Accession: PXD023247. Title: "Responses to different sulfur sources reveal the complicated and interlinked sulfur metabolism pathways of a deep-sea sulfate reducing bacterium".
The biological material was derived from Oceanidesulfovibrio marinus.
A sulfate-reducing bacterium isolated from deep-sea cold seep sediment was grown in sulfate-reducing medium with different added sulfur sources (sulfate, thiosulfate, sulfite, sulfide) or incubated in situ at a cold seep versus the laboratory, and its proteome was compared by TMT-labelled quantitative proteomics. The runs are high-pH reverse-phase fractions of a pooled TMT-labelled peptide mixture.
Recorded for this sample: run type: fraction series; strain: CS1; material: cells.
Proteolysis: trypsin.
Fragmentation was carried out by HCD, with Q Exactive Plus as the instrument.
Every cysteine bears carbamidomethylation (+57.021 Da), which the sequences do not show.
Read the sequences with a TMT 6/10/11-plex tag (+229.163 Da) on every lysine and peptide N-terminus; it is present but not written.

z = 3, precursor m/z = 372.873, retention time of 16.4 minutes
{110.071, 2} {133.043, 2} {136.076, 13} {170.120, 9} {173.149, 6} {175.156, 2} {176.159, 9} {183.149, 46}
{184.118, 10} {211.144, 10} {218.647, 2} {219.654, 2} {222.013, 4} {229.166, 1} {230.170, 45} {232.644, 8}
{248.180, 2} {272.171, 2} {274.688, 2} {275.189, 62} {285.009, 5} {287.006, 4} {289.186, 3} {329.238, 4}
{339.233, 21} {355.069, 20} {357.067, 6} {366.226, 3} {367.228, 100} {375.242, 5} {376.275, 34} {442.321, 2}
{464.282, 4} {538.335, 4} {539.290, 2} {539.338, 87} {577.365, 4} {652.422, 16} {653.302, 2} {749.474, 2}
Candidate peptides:
#1 VICENPR (high, 85%)
Mods: only the fixed ones
Calculated mass: 1115.5960 Da
Matched intensity: 10%
Bonds covered: 3 of 6
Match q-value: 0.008
Protein match: Large ribosomal subunit protein bL36 (rpmJ, A0A6P1ZE56)
Residues: 25-31
Residues the ladder does not order: C3-N5, P6-R7
Peak identities:
m/z 133.043: immonium C(cam)
m/z 230.170: cleaved tag
m/z 272.171: y2
m/z 329.238: b1
m/z 442.321: b2